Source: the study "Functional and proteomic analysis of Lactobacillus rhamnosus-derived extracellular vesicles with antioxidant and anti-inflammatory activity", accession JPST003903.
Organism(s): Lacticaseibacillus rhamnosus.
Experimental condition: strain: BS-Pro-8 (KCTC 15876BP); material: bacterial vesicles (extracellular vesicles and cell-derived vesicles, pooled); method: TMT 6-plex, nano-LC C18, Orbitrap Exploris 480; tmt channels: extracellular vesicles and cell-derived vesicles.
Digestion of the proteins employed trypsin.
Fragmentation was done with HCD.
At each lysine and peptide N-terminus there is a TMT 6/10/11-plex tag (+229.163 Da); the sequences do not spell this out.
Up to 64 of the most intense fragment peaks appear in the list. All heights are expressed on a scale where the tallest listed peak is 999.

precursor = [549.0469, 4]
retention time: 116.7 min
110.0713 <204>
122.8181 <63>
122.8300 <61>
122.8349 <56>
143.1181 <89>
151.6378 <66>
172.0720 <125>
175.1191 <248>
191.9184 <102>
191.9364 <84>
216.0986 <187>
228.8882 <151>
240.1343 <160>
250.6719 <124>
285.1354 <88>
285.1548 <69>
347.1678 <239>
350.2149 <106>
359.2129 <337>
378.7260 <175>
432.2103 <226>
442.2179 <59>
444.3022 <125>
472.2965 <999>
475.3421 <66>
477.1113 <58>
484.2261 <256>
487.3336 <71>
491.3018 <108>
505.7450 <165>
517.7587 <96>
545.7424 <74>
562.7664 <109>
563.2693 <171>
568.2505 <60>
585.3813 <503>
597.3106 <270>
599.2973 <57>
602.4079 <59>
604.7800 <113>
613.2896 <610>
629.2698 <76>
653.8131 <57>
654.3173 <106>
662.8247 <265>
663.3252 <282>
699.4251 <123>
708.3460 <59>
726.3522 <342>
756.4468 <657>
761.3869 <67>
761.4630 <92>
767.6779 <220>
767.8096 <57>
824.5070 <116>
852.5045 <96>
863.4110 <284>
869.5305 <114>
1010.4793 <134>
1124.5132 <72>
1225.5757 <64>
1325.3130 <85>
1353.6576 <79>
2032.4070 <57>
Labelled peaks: 175.1191 = y_1 +R; 347.1678 = y_3 +GD; 484.2261 = y_4 +H; 597.3106 = y_5 +L; 726.3522 = y_6 +E; 863.4110 = y_7 +H; 432.2103 = y_7++; 1010.4793 = y_8 +F; 505.7450 = y_8++; 562.7664 = y_9++ +N; 1225.5757 = y_10 +T; 613.2896 = y_10++; 662.8247 = y_11++ +V; 442.2179 = y_11+++; 359.2129 = b_1 +E; 472.2965 = b_2 +L; 585.3813 = b_3 +I; 699.4251 = b_4 +N; 756.4468 = b_5 +G; 869.5305 = b_6 +L; 708.3460 = y_6-H2O; 604.7800 = y_10-NH3++; 653.8131 = y_11-H2O++; 852.5045 = b_6-NH3; 444.3022 = a_2; 172.0720 = internal NG; 216.0986 = internal TN; 285.1354 = internal FH; 285.1548 = internal ING; 110.0713 = immonium H; 663.3252 = y_11++ isotope
Interpretation: ELINGLVTNFHELHGDR
Chance of being right: 0.99
Competing matches: n/a
Mods: only the fixed ones
Matched intensity: 71%
Bonds covered: 15 of 16
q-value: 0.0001
Precursor neutral mass: 2192.158 Da
Residues the ladder does not order: G15-D16